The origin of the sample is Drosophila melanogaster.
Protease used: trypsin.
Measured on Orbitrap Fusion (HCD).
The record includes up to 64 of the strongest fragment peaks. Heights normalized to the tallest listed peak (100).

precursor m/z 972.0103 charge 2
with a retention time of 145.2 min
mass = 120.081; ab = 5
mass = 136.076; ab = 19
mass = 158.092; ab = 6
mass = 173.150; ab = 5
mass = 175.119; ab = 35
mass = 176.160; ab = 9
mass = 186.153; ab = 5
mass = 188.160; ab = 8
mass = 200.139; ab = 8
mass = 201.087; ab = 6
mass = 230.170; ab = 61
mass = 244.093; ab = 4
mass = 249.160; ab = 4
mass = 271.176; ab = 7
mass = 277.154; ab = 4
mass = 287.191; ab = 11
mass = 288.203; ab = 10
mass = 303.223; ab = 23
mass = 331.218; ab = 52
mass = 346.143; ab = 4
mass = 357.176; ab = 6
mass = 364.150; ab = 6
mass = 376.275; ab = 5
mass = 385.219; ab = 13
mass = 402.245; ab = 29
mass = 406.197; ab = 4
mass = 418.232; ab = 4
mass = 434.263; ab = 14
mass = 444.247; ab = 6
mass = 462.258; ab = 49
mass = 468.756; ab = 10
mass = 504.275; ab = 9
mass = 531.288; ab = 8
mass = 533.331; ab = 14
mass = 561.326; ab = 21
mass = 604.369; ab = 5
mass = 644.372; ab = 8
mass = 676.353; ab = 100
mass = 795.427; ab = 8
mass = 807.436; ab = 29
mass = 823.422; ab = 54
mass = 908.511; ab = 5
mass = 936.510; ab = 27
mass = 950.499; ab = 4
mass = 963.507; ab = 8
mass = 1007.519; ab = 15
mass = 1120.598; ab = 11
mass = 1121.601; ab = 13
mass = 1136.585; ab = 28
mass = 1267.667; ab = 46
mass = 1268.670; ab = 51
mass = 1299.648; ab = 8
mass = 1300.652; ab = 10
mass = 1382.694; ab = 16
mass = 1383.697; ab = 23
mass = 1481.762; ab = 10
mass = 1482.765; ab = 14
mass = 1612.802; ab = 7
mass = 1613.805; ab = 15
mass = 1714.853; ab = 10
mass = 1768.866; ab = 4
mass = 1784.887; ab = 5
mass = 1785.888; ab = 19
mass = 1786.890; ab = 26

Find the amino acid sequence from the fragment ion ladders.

Converting the precursor at m/z 972.0103 (2+) to neutral mass gives 1942.006 Da.

From a start of water plus a proton (19.018), the y ions read from the C-terminal end:
y1 175.119: +156.101 = R
y2 288.203: +113.084 = L/I
y3 402.245: +114.042 = N
y4 531.288: +129.043 = E
y5 644.372: +113.084 = L/I
y6 807.436: +163.064 = Y
y8 1007.519: +200.083 = maybe A + E; order not shown
y9 1120.598: +113.079 = L/I
y10 1267.667: +147.069 = F
y11 1382.694: +115.027 = D
y12 1481.762: +99.068 = V
y13 1612.802: +131.040 = M
What remains between the final y ion and the whole peptide (MH+)? 330.21 = T with the terminal +229.16

From a start of one proton (1.007), the b ions read from the N-terminal end:
b1 331.218: +330.211 = T with the terminal +229.16
b2 462.258: +131.040 = M
b3 561.326: +99.068 = V
b4 676.353: +115.027 = D
b5 823.422: +147.069 = F
b6 936.510: +113.088 = L/I
b8 1136.585: +200.075 = maybe A + E, or C + P; order not shown
b9 1299.648: +163.063 = Y

Putting the steps together: (tmt)-TMVDFL(200.075 Da)YLENLR. This is not a full sequence. L = Leu or Ile.

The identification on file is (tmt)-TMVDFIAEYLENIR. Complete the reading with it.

200.075: AE, 200.080 by calculation
Whole peptide: calculated 1942.007 Da, measured 1942.006.

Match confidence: confident, 99%
Assignments: 120.081 -> immonium F; 136.076 -> immonium Y; 158.092 -> y1-NH3; 175.119 -> y1; 201.087 -> int AE; 230.170 -> cleaved tag; 244.093 -> int EN; 249.160 -> int YL-CO; 271.176 -> y2-NH3; 277.154 -> int YL; 288.203 -> y2; 303.223 -> a1; 331.218 -> b1; 346.143 -> int MVD; 357.176 -> int LEN; 364.150 -> int AEY; 385.219 -> y3-NH3; 402.245 -> y3; 406.197 -> int EYL; 434.263 -> a2; 444.247 -> b2-H2O; 462.258 -> b2; 531.288 -> y4; 533.331 -> a3; 561.326 -> b3; 644.372 -> y5; 676.353 -> b4; 795.427 -> a5; 807.436 -> y6; 823.422 -> b5; 908.511 -> a6; 936.510 -> b6; 1007.519 -> y8; 1120.598 -> y9; 1121.601 -> y9 isotope; 1136.585 -> b8; 1267.667 -> y10; 1268.670 -> y10 isotope; 1299.648 -> b9; 1300.652 -> b9 isotope; 1382.694 -> y11; 1383.697 -> y11 isotope; 1481.762 -> y12; 1482.765 -> y12 isotope; 1612.802 -> y13